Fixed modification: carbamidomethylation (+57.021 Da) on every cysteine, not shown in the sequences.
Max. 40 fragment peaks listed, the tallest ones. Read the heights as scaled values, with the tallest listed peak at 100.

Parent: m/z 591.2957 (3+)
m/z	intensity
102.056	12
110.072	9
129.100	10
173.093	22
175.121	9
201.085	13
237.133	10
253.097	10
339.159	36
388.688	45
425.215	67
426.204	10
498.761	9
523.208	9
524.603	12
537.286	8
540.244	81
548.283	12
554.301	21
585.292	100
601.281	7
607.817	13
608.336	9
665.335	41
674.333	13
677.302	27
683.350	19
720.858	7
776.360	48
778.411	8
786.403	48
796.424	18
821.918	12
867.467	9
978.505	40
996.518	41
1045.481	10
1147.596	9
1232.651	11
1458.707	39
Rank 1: EALEKRGPDVHDYSR
Assignment confidence: 0.99
Modified residues: none | Formula: C75H118N24O26 | Precursor mass error: +0.2 ppm | Matched intensity: 86% | Cleavages seen: 11 of 14 | Observed mass: 1770.865 Da | Order taken from the database: G7-D9, Y13-S14
Explained peaks:
- 102.056: a1
- 110.072: H immonium
- 173.093: a2
- 175.121: y1
- 201.085: b2
- 237.133: internal VH
- 339.159: y5^2
- 388.688: y6^2
- 425.215: y3
- 498.761: b9^2
- 523.208: y4-17
- 524.603: y13^3
- 540.244: y4
- 548.283: b10^2
- 585.292: p-18^3
- 601.281: y10^2
- 607.817: b11-18^2
- 665.335: y11^2
- 674.333: b12^2
- 677.302: y5
- 720.858: y12-18^2
- 776.360: y6
- 786.403: y13^2
- 821.918: y14^2
- 978.505: b9-18
- 996.518: b9
- 1045.481: y9
- 1232.651: b11
- 1458.707: y12

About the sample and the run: In terms of species, the sample is from Cyprinus carpio. Conditions of this sample: material: skin mucus; treatment: Ichthyophthirius multifiliis exposure by cohabitation; time: 9 days post-exposure; group: exposed 9 days. The digesting enzyme was trypsin. Note that the instrument was TripleTOF 5600.